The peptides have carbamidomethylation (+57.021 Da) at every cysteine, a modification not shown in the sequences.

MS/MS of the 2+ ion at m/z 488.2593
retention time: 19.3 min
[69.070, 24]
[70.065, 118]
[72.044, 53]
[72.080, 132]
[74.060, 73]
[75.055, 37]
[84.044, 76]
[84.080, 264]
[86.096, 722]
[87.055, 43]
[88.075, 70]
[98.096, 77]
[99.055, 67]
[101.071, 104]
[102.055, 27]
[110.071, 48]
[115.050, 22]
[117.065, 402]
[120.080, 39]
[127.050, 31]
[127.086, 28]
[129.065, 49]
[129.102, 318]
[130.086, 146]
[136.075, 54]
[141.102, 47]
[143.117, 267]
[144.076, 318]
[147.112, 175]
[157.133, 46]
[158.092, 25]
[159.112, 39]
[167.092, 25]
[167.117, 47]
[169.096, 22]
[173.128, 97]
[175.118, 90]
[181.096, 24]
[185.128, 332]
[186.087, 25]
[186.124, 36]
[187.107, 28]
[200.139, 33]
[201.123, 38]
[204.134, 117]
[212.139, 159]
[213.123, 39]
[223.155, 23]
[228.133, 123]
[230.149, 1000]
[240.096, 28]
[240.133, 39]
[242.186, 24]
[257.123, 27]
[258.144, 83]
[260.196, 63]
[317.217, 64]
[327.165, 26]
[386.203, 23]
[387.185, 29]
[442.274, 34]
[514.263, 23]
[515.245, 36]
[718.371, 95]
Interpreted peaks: -
Likeliest peptide: unassigned
Measured neutral mass: 974.504 Da

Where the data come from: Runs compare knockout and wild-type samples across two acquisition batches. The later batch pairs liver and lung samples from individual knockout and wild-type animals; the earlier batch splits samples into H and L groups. Proteolytic enzyme: trypsin. The fragments were produced by HCD.